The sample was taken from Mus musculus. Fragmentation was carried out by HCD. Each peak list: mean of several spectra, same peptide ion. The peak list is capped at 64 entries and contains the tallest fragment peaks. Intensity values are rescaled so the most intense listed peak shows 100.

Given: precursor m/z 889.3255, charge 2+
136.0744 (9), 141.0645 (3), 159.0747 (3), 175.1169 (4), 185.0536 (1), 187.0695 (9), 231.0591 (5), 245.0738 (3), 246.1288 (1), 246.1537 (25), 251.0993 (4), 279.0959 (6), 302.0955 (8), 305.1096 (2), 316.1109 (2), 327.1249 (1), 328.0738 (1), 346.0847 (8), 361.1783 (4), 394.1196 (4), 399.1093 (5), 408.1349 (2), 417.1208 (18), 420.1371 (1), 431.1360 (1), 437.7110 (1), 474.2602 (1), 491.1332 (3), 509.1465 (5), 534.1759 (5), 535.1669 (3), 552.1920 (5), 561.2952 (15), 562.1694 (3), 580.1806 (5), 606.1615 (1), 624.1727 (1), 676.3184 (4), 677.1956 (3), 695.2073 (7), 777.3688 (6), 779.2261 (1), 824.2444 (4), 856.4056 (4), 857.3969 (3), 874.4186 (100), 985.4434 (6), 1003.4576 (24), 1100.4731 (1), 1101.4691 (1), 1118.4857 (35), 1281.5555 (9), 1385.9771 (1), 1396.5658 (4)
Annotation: y1 +R (175.12), y2 +A (246.15), y3 +D (361.18), y4 +L (474.26), y5 +S (561.30), y6 +D (676.32), y7 +T (777.37), y8 +P (874.42), y8²⁺ (437.71), y9 +E (1003.46), y10 +D (1118.49), b2 +AD (187.07), b3 +D (302.10), b4 +D (417.12), y8-H2O (856.41), y8-NH3 (857.40), y9-H2O (985.44), y10-H2O (1100.47), b4-H2O (399.11), a2 (159.07), int. DD (231.06), int. DE (245.07), int. DDD (346.08), immonium Y (136.07), y10-H2O M+1 (1101.47)
Peptide matches:
- ADDDY[Phospho]DEPTDSLDAR, almost certain
PTMs: phosphorylation on Y5 | Elemental formula: C68H101N18O36P | Monoisotopic mass: 1776.6363 Da | Explained intensity: 77% | Bonds covered: 13 of 14 | Protein: Fibrinogen beta chain (Fgb, Q8K0E8) | Location: 20-34 | Species: Mus musculus | Order not shown by the fragments: A1-D2